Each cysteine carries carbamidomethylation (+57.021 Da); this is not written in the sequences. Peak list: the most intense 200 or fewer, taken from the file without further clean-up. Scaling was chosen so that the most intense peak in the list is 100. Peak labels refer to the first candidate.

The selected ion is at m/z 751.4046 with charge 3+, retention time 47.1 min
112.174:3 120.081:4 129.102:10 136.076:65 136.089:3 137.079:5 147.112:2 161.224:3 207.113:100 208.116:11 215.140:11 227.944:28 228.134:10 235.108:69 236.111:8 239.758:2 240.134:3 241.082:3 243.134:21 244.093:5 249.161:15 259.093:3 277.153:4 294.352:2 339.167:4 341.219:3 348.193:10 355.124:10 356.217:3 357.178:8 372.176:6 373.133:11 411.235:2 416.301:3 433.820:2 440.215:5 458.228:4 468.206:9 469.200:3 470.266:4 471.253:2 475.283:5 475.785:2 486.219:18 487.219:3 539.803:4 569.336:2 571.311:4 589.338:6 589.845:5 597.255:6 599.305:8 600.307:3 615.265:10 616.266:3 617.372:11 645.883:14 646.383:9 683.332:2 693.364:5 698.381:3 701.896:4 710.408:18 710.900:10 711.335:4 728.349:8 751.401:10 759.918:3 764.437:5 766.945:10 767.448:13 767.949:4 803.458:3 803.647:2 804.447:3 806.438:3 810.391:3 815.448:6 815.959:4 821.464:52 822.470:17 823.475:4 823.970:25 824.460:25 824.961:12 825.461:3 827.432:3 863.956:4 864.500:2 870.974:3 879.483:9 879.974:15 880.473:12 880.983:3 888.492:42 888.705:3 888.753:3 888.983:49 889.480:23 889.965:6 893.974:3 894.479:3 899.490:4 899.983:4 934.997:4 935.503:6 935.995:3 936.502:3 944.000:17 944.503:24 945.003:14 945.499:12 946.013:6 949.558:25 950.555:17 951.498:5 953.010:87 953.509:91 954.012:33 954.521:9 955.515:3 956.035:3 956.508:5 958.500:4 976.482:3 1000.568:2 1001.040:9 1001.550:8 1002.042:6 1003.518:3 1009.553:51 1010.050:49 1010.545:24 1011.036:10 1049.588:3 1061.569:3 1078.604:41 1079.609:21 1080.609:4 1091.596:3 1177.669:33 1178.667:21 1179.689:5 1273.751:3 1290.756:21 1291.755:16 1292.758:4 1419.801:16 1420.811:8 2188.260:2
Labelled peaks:
ion	m/z
y1	147.112
y3	416.301
y5	617.372
y6	764.437
y7	821.464
y7^2	411.235
y8	949.558
y8^2	475.283
y9	1078.604
y9^2	539.803
y10	1177.669
y10^2	589.338
y11	1290.756
y11^2	645.883
y12	1419.801
y12^2	710.408
y13^2	766.945
y14^2	823.970
y15^2	888.492
y16^2	953.010
y17^2	1009.553
b2	235.108
b3	348.193
y1-H2O	129.102
y7-H2O	803.458
y7-NH3	804.447
y9-NH3	1061.569
y12-NH3^2	701.896
y14-NH3^2	815.448
y15-H2O^2	879.483
y15-NH3^2	879.974
y16-H2O^2	944.000
y16-NH3^2	944.503
y17-NH3^2	1001.040
a2	207.113
prec^3	751.401
internal IE-CO	215.140
internal NL	228.134
internal EE-H2O	241.082
internal IE	243.134
internal EN	244.093
internal YI-CO	249.161
internal EE	259.093
internal YI	277.153
internal ENL-H2O	339.167
internal LEL	356.217
internal ENL	357.178
internal IEE	372.176
internal IEEN	486.219
imm(F)	120.081
imm(Y)	136.076
imm(Y) 13C	137.079
a2 13C	208.116
b2 13C	236.111
y8^2 13C	475.785
internal IEEN 13C	487.219
y10^2 13C	589.845
y11^2 13C	646.383
y13^2 13C	767.448
y13^2 13C2	767.949
y7 13C	822.470
y7 13C2	823.475
y15-NH3^2 13C	880.473
y15-NH3^2 13C2	880.983
y16-NH3^2 13C	945.003
y16-NH3^2 13C2	945.499
y8 13C	950.555
y16^2 13C	953.509
y16^2 13C2	954.012
y16^2 13C3	954.521
y17-NH3^2 13C	1001.550
y17^2 13C	1010.050
y17^2 13C2	1010.545
y9 13C	1079.609
y9 13C2	1080.609
y10 13C	1178.667
y11 13C	1291.755
y11 13C2	1292.758
y12 13C	1420.811
Shortlist:
1. AYIEENLELVEKGFSNLRK [firm]
Modified residues: none
Share of listed intensity explained: 77%

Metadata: Species listed for the study: Mus musculus and Heterocephalus glaber. Experimental condition: extract: in-gel tryptic digest. Proteins were proteolysed with trypsin. Acquisition details: instrument Orbitrap Exploris 480, fragmentation HCD.